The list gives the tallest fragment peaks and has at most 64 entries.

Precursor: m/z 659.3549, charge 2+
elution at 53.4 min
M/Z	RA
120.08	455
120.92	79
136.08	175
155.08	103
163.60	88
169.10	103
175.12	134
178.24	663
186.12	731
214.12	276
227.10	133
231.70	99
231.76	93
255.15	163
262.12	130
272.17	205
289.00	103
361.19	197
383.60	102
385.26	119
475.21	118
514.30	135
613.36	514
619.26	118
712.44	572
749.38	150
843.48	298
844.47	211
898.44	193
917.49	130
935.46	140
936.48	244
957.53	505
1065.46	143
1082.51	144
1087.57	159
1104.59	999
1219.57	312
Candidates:
1) NVFNMVVEIPR - 0.99
Modifications: none; Elemental formula: C59H96N16O16S; Precursor error: +3.2 ppm; Cleavages seen: 9 of 10; From protein: Uncharacterized protein (I4F81_006861, A0ACC3C365); Position in protein: 59-69; Measured neutral mass: 1316.695 Da
Marked peaks: 175.12 is y1, 272.17 is y2, 385.26 is y3, 514.30 is y4, 613.36 is y5, 712.44 is y6, 843.48 is y7, 957.53 is y8, 1104.59 is y9, 214.12 is b2, 361.19 is b3, 255.15 is y2-NH3, 1087.57 is y9-NH3, 186.12 is a2, 262.12 is FN internal, 120.08 is imm(F)

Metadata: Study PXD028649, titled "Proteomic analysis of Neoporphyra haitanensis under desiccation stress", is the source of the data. Organism of origin: Pyropia haitanensis. Digest: trypsin. Note that the data were acquired on Orbitrap Fusion Lumos with HCD fragmentation.